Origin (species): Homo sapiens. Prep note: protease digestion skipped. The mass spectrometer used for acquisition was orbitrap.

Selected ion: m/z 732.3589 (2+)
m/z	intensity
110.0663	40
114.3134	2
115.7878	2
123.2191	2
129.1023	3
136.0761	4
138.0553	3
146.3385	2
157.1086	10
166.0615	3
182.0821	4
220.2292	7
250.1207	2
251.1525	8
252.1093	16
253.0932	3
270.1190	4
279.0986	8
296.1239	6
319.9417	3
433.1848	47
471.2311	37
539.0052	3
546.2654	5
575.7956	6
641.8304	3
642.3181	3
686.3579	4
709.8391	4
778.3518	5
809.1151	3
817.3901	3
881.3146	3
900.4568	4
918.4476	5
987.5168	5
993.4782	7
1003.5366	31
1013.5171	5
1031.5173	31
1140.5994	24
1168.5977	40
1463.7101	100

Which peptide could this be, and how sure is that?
{"RQADSKMTLHNY": "99%"}

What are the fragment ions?
* 136.08 = Y immonium
* 182.08 = y1
* 251.15 = internal-LH
* 252.11 = internal-HN
* 279.10 = y2-NH3
* 296.12 = y2
* 433.18 = y3
* 471.23 = b4
* 546.27 = y4
* 575.80 = b10-H2O^2
* 641.83 = b11^2
* 686.36 = b6
* 778.35 = y6
* 817.39 = b7
* 918.45 = b8
* 993.48 = y8
* 1003.54 = a9
* 1013.52 = b9-H2O
* 1031.52 = b9
* 1140.60 = a10
* 1168.60 = b10
* 1463.71 = precursor

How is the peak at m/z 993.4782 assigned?
Ion y8 is the peak at m/z 993.4782: the last 8 residues (SKMTLHNY), charge 1+.

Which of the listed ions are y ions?
y1, y2, y3, y4, y6 and y8.

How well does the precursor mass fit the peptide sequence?
m/z (calc) = 732.3566; error = +3.1 ppm.

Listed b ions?
b4, b6, b7, b8, b9, b10 and b11.